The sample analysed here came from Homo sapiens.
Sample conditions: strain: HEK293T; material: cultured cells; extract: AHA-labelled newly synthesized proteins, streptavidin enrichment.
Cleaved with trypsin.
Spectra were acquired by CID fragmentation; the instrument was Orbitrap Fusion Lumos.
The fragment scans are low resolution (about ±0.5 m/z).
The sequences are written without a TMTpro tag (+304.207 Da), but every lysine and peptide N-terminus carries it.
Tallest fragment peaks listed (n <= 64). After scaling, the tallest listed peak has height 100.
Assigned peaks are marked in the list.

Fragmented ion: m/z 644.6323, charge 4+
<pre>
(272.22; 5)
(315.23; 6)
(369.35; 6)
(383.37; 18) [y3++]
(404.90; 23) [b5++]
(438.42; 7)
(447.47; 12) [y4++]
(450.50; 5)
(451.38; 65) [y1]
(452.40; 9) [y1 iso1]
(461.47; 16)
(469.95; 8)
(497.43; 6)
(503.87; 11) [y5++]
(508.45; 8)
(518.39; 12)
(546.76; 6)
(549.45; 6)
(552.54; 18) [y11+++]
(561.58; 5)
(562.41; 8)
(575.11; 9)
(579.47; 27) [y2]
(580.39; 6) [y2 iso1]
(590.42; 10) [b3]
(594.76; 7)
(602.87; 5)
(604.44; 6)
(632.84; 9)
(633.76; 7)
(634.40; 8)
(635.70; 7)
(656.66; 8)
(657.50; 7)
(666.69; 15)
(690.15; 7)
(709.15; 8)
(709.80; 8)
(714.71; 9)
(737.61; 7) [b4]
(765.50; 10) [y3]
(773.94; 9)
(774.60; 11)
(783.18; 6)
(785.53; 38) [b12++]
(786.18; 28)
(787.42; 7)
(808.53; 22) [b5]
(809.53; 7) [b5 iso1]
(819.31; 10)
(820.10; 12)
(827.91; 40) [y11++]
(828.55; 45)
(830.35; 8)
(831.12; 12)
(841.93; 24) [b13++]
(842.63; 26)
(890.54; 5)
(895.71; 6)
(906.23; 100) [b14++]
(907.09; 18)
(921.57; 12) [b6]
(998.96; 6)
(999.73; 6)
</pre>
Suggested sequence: TLAFAIPMIHAVLQWQK, 99%
Mods: only the fixed ones
Chemical formula: C110[13C]14H197N25[15N]4O27S
Theoretical neutral mass: 2574.5006 Da
Precursor error: -0.2 ppm
Bond coverage: 9 of 16
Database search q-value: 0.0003
From protein: ATP-dependent RNA helicase DDX24 (DDX24, Q9GZR7)
Precursor neutral mass: 2574.500 Da
Residues the ladder does not order: T1-A3, P7-V12